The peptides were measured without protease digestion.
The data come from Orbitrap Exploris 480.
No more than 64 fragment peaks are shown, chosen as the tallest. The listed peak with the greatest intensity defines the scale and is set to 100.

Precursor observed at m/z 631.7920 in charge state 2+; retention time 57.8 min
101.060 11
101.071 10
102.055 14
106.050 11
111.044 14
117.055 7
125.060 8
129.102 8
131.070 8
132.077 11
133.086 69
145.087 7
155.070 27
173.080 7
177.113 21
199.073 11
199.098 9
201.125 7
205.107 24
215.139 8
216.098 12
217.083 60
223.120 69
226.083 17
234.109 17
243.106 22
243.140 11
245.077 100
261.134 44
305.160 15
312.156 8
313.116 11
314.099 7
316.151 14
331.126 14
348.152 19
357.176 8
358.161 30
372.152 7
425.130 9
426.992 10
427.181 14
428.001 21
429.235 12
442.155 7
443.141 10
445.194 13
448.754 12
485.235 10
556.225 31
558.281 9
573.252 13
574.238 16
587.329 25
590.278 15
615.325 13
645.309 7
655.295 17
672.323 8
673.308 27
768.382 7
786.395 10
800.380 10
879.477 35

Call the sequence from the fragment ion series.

A precursor at m/z 631.7920 with charge 2+ means a neutral mass of 1261.569 Da.

The y ladder begins at 19.018 (water plus a proton) and is read from the C-terminus:
y1 106.050: +87.032 = S
y2 234.109: +128.059 = Q
y3 348.152: +114.043 = N
y5 590.278: +242.126 = a gap, perhaps E + L/I, or K + N
Last y ion to MH+: 672.30 = a gap, not read here

b ions: N-terminus first, starting mass one proton (1.007):
b2 245.077: +244.070 = a gap, perhaps D + E, or M(+15.99) + P
b3 358.161: +113.084 = L/I
b4 445.194: +87.033 = S
b5 574.238: +129.044 = E
b6 673.308: +99.070 = V
b7 786.395: +113.087 = L/I

The complement of y 348.152 lies 129.04 from b 786.395: E

Reading, N- to C-terminus: <244.070>LSEVLENQS (unresolved stretches are given as masses). Leu and Ile weigh the same, so both are written L.

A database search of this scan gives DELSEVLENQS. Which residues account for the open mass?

Gap 244.070 -> DE (244.070)
The peptide's calculated mass is 1261.567 Da.

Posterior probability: 99%
Annotated peaks:
imm(Q)	101.071
imm(E)	102.055
y1	106.050
y2-H2O	216.098
a2	217.083
y2	234.109
b2	245.077
int(SEV)	316.151
y3-NH3	331.126
y3	348.152
int(LEN)	357.176
b3	358.161
int(ENQ)	372.152
b4-H2O	427.181
int(LSEV)	429.235
b4	445.194
int(LENQ)	485.235
b5-H2O	556.225
y5-NH3	573.252
b5	574.238
y5	590.278
a6	645.309
b6-H2O	655.295
y6-NH3	672.323
b6	673.308
b7-H2O	768.382
b7	786.395
y7-H2O	800.380